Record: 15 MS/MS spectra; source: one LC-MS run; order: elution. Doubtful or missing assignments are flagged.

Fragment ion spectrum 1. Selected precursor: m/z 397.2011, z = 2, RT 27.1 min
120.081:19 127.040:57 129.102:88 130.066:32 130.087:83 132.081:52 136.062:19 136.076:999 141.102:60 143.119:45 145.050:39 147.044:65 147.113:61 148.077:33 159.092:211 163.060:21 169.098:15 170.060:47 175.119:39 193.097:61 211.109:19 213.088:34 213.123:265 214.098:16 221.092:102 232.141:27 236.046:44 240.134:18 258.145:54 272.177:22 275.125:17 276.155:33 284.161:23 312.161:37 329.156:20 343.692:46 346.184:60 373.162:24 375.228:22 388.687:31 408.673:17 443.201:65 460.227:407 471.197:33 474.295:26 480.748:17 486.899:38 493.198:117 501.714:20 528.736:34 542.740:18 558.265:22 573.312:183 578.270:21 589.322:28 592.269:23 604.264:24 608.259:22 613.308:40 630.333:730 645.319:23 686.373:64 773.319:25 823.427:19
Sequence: YGINNGR
Confidence: confident
PTMs: none
Molecular formula: C33H52N12O11
Error: -0.3 ppm
Cleavages seen: 6 of 6
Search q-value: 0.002
Annotated peaks:
136.08  immonium Y
175.12  y(1)
193.10  a(2)
221.09  b(2)
232.14  y(2)
329.16  y(3)-NH3
346.18  y(3)
388.69  precursor-NH3^2+
443.20  y(4)-NH3
460.23  y(4)
573.31  y(5)
613.31  y(6)-NH3
630.33  y(6)

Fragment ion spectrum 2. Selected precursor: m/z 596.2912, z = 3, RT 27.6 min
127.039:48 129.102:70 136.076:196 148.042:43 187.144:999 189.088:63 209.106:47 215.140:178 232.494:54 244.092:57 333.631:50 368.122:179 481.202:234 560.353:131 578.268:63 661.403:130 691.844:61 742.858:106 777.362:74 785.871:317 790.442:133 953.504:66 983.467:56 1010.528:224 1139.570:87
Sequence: TLSTNEEGYETSAVRK at M+2
Confidence: fairly confident
PTMs: none
Molecular formula: C74H121N21O30
Cleavages seen: 7 of 15
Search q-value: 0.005
Annotated peaks:
129.10  y(1)-H2O
136.08  immonium Y
187.14  a(2)
189.09  internal ST
215.14  b(2)
244.09  internal NE
560.35  y(5)
661.40  y(6)
777.36  y(14)-NH3^2+
785.87  y(14)^2+
790.44  y(7)
953.50  y(8)
1010.53  y(9)
1139.57  y(10)

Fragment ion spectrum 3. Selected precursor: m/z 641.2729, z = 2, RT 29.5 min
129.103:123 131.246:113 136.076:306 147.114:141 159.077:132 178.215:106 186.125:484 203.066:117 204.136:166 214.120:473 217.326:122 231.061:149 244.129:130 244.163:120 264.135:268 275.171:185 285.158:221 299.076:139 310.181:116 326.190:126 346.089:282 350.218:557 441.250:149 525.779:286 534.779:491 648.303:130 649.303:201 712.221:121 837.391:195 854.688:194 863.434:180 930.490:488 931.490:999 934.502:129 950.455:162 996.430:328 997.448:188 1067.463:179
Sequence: DDDVNGC[Carbamidomethyl]VYPK
Confidence: confident
PTMs: carbamidomethylation on C7
Molecular formula: C53H80N14O21S
Error: -2.4 ppm
Cleavages seen: 5 of 10
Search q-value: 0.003
Annotated peaks:
129.10  y(1)-H2O
136.08  immonium Y
147.11  y(1)
203.07  a(2)
231.06  b(2)
244.16  y(2)
346.09  b(3)
649.30  y(5)-NH3
837.39  y(7)

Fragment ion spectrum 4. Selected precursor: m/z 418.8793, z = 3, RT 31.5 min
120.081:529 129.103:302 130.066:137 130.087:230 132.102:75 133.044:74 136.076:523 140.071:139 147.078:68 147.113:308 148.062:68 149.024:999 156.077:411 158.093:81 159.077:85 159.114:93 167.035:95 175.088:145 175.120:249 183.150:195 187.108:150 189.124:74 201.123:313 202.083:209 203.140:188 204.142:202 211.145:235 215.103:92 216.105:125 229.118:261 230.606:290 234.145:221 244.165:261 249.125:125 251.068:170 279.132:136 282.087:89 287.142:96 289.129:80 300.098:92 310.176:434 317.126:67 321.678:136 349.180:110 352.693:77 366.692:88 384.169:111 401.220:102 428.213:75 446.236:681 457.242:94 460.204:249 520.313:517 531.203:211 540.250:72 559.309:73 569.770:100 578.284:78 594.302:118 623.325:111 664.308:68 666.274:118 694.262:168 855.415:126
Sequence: VSNVNFHSTLH
Confidence: fairly confident
PTMs: none
Molecular formula: C55H83N17O17
Error: +0.6 ppm
Cleavages seen: 6 of 10
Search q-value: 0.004
Annotated peaks:
120.08  immonium F
156.08  y(1)
159.11  a(2)
187.11  b(2)
428.21  y(7)^2+
457.24  y(4)
569.77  y(10)-NH3^2+
578.28  y(10)^2+
594.30  y(5)
855.42  y(7)

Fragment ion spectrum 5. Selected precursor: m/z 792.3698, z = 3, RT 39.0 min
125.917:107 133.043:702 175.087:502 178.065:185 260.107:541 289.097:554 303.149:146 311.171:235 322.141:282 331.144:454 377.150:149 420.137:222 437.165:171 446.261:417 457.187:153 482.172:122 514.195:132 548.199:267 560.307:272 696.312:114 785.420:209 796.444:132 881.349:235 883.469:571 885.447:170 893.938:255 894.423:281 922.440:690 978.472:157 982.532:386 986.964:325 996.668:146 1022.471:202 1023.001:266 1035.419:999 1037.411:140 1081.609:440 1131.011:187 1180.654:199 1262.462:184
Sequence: LGC[Carbamidomethyl]AEGGC[Carbamidomethyl]GAC[Carbamidomethyl]TVVVSHVNPTTK at M+1
Confidence: confident
PTMs: carbamidomethylation on C3, carbamidomethylation on C8 and carbamidomethylation on C11
Molecular formula: C96H160N30O34S3
Cleavages seen: 13 of 22
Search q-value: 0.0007
Annotated peaks:
133.04  immonium C(cam)
289.10  internal GC[Carbamidomethyl]A
303.15  a(3)
311.17  internal VNP
331.14  b(3)
446.26  y(4)
560.31  y(5)
785.42  y(15)^2+
796.44  y(7)
883.47  y(8)
893.94  y(17)^2+
922.44  y(18)^2+
982.53  y(9)
986.96  y(19)^2+
1022.47  y(20)^2+
1081.61  y(10)
1131.01  y(22)^2+
1180.65  y(11)

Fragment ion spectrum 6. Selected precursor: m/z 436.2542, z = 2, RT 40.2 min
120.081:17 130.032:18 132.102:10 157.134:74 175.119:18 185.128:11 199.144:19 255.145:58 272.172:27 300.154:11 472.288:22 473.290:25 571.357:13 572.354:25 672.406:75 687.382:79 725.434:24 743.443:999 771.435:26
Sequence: AIDVLNAR
Confidence: leaning
Annotated peaks:
157.13  a(2)
175.12  y(1)
185.13  b(2)
300.15  b(3)
473.29  y(4)
572.35  y(5)
687.38  y(6)

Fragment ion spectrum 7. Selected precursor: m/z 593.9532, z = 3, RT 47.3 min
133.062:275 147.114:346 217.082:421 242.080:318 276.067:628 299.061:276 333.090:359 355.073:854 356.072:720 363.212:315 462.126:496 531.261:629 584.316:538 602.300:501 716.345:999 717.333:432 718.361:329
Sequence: TDSGFAGLTNVNAANGGGR at M+1
Confidence: tentative
Annotated peaks:
217.08  b(2)
531.26  y(6)
602.30  y(7)
716.35  y(8)

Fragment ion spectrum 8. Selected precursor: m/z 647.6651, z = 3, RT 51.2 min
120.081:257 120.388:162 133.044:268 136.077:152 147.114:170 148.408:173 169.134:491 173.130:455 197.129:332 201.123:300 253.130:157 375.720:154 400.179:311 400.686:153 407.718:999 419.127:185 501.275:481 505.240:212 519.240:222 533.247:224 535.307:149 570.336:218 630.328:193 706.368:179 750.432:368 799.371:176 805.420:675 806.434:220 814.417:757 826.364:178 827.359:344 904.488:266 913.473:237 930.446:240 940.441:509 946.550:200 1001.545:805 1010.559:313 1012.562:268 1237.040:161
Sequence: GSC[Carbamidomethyl]SAGHGILPVVQQTW[Oxidation]K
Confidence: doubtful
Annotated peaks:
133.04  immonium C(cam)
147.11  y(1)
501.28  y(8)^2+
519.24  b(11)^2+
805.42  y(6)
827.36  b(9)
904.49  y(7)
940.44  b(10)
1001.55  y(8)

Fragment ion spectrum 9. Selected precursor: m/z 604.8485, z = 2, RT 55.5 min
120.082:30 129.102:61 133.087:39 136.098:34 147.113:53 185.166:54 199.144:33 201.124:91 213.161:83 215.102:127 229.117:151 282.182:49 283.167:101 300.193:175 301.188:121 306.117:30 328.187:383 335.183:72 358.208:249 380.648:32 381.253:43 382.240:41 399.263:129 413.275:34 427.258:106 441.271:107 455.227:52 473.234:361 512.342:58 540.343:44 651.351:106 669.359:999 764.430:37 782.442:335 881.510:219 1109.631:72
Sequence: VVEVAPAKDLPA
Confidence: tentative
Other candidates: VVEVAPAKDPLA - doubtful
The peaks leave doubt about the order of one residue pair.
Annotated peaks (top candidate):
199.14  b(2)
282.18  y(3)-H2O
300.19  y(3)
328.19  b(3)
399.26  a(4)
427.26  b(4)
764.43  y(8)-H2O
782.44  y(8)
881.51  y(9)
1109.63  y(11)

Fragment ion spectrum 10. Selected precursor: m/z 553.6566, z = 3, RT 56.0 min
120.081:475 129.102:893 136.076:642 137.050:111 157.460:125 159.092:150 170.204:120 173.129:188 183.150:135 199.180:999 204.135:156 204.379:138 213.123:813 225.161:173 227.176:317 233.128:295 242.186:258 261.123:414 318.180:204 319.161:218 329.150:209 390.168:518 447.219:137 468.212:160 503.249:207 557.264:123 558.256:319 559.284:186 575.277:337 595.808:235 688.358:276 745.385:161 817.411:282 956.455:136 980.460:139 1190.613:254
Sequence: LILKPIYEIQENGK at M+1
Confidence: confident
PTMs: none
Molecular formula: C77H128N18O22
Cleavages seen: 9 of 13
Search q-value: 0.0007
Annotated peaks:
129.10  y(1)-H2O
136.08  immonium Y
199.18  a(2)
204.14  y(2)
227.18  b(2)
242.19  internal LK
318.18  y(3)
447.22  y(4)
503.25  internal PIYE
557.26  y(5)-H2O
558.26  y(5)-NH3
575.28  y(5)
595.81  y(10)^2+
688.36  y(6)
817.41  y(7)
980.46  y(8)
1190.61  y(10)

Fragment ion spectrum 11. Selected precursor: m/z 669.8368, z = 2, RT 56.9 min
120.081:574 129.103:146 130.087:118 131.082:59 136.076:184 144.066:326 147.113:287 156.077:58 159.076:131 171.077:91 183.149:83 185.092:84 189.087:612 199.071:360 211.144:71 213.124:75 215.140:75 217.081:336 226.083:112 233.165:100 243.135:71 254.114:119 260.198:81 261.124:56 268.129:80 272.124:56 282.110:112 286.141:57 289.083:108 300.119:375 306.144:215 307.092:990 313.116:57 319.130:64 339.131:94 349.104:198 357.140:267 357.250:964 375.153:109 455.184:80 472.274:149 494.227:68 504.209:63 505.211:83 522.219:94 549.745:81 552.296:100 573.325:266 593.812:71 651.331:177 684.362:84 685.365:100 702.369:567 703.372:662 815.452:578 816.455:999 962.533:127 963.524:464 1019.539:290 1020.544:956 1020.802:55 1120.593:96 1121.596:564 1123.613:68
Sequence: DTTGFIETDPLK at M+2
Confidence: confident
PTMs: none
Molecular formula: C59H93N13O22
Cleavages seen: 10 of 11
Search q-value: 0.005
Annotated peaks:
120.08  immonium F
129.10  y(1)-H2O
130.09  y(1)-NH3
131.08  internal TG-CO
147.11  y(1)
159.08  internal TG
183.15  internal PL-CO
189.09  a(2)
199.07  b(2)-H2O
211.14  internal PL
215.14  internal IE-CO
217.08  b(2)
243.14  internal IE
260.20  y(2)
300.12  b(3)-H2O
306.14  internal TGF
357.14  b(4)-H2O
357.25  y(3)
375.15  b(4)
472.27  y(4)
494.23  a(5)
504.21  b(5)-H2O
505.21  b(5)-H2O isotope
522.22  b(5)
573.33  y(5)
684.36  y(6)-H2O
685.37  y(6)-H2O isotope
702.37  y(6)
703.37  y(6) isotope
815.45  y(7)
816.46  y(7) isotope
962.53  y(8)
1019.54  y(9)
1020.54  y(9) isotope
1120.59  y(10)
1121.60  y(10) isotope

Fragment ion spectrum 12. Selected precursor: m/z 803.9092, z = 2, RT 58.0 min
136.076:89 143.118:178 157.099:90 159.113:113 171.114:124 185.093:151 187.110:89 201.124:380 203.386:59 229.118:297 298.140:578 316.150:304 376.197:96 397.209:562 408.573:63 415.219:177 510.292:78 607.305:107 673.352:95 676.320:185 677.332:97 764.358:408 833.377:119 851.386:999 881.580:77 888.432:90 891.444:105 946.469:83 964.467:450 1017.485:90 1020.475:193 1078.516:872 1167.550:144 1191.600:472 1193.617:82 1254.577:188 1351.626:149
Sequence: DISVLNLSGTTESNR at M+1
Confidence: confident
PTMs: none
Molecular formula: C65H112N20O27
Cleavages seen: 8 of 14
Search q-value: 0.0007
Annotated peaks:
159.11  internal SV-CO
187.11  internal SV
201.12  a(2)
229.12  b(2)
298.14  b(3)-H2O
316.15  b(3)
376.20  y(3)
397.21  b(4)-H2O
415.22  b(4)
510.29  b(5)-H2O
764.36  y(7)
833.38  y(8)-H2O
851.39  y(8)
946.47  y(9)-H2O
964.47  y(9)
1078.52  y(10)
1191.60  y(11)

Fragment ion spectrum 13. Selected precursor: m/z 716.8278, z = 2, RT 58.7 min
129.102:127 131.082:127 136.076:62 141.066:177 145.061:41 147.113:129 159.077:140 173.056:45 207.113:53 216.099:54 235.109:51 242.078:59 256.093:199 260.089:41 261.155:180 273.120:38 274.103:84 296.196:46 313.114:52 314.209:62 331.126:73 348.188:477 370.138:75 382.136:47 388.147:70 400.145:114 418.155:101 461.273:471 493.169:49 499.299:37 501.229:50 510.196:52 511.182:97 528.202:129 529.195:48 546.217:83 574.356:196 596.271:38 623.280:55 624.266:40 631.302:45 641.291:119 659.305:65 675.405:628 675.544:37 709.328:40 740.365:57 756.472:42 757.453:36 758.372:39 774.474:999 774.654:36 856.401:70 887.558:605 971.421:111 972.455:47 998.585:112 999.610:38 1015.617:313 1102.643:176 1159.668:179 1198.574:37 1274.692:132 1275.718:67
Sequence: AYNIDFTNTW[Dioxidation]R
Confidence: doubtful
Annotated peaks:
136.08  immonium Y
207.11  a(2)
235.11  b(2)
709.33  y(5)
856.40  y(6)
971.42  y(7)

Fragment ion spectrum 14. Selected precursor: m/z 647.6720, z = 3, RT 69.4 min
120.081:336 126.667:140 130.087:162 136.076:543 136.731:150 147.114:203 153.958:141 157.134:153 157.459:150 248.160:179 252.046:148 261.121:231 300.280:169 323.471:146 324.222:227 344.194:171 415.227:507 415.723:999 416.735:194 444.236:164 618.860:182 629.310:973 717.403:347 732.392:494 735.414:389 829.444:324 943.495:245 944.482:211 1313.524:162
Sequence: YPILFTPYGGPGAQEVTK at M+3
Confidence: fairly confident
PTMs: none
Molecular formula: C92H136N20O26
Cleavages seen: 7 of 17
Annotated peaks:
120.08  immonium F
130.09  y(1)-NH3
136.08  immonium Y
147.11  y(1)
248.16  y(2)
261.12  b(2)
415.23  y(8)^2+
717.40  b(6)-H2O
732.39  y(7)
735.41  b(6)
829.44  y(8)
943.50  y(10)

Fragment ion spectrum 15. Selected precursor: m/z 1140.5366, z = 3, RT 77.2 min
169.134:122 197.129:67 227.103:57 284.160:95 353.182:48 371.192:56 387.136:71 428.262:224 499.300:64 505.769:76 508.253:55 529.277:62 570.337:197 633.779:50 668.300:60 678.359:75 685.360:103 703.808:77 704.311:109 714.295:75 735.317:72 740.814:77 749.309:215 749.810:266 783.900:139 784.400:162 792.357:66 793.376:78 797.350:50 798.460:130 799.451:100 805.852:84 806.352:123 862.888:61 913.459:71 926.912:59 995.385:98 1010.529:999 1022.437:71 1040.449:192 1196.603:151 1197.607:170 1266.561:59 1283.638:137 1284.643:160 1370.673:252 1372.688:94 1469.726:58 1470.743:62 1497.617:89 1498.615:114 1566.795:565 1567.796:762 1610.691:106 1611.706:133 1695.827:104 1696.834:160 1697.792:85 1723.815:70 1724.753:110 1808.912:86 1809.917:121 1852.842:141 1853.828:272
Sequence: LGHEAGIDSC[Carbamidomethyl]PEC[Carbamidomethyl]AILEPVSSWPDLDAAPVGR at M+1
Confidence: confident
PTMs: carbamidomethylation on C10 and carbamidomethylation on C13
Molecular formula: C147H228N40O50S2
Cleavages seen: 20 of 31
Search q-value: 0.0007
Annotated peaks:
169.13  internal PV-CO
197.13  internal PV
227.10  internal PE
284.16  internal PVS
371.19  internal EAGI
387.14  internal C[Carbamidomethyl]PE
428.26  y(4)
499.30  y(5)
505.77  y(10)^2+
508.25  b(5)
570.34  y(6)
633.78  b(12)^2+
678.36  b(7)
685.36  y(7)
749.31  b(14)^2+
749.81  b(14)^2+ isotope
783.90  y(15)^2+
784.40  y(15)^2+ isotope
793.38  b(8)
798.46  y(8)
805.85  b(15)^2+
806.35  b(15)^2+ isotope
913.46  y(9)
926.91  b(17)^2+
1010.53  y(10)
1022.44  b(10)-H2O
1040.45  b(10)
1196.60  y(11)
1197.61  y(11) isotope
1266.56  b(12)
1283.64  y(12)
1284.64  y(12) isotope
1370.67  y(13)
1469.73  y(14)
1497.62  b(14)
1498.62  b(14) isotope
1566.80  y(15)
1567.80  y(15) isotope
1610.69  b(15)
1611.71  b(15) isotope
1695.83  y(16)
1696.83  y(16) isotope
1808.91  y(17)
1809.92  y(17) isotope
1852.84  b(17)

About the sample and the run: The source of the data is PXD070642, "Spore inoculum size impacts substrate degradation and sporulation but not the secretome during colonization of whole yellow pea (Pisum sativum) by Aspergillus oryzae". Species in the dataset: Lathyrus oleraceus and Aspergillus oryzae RIB40. Sample conditions: material: aqueous extract of colonized pea; time: 7 days; medium: whole yellow pea (solid-state fermentation). The peptides come from proteins digested with trypsin. What were the spectra measured on? Orbitrap Exploris 480.